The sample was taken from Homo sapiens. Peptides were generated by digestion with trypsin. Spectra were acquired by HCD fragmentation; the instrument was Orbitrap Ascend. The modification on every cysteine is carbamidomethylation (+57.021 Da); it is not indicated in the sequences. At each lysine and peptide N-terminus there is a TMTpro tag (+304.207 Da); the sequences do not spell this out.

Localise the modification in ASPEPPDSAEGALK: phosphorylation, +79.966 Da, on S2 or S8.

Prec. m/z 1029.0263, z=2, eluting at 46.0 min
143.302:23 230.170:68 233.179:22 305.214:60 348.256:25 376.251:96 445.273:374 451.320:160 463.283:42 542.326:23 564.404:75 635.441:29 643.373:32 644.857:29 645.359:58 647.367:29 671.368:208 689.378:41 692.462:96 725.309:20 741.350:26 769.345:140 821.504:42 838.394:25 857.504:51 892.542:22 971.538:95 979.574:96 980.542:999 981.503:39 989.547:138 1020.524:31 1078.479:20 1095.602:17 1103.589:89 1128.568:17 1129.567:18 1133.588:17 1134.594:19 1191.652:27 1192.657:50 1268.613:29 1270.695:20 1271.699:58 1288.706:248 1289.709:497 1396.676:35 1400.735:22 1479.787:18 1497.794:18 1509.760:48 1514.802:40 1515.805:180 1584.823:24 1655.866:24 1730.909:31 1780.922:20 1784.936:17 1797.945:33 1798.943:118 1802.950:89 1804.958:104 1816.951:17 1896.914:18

The site is S2, and the peptide is written AS[+79.9663]PEPPDSAEGALK. It is S2, and not S8, that fits b4+ at 769.345, y7+ at 979.574 and y10+ at 1288.706.

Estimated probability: 99%
Peak identities: b2-H3PO4+ = 445.273, y10+ = 1288.706, b4-H3PO4+ = 671.368, y1+ = 451.320, b4+ = 769.345, y7+ = 979.574, b1+ = 376.251, y4+ = 692.462, y2+ = 564.404, tag ion = 305.214, y5+ = 821.504, y12+ = 1514.802, y10++ = 644.857, y3+ = 635.441, y9+ = 1191.652, a4+ = 741.350, a1+ = 348.256, b3-H3PO4+ = 542.326, y6+ = 892.542, y10-H2O+ = 1270.695, b7+ = 1078.479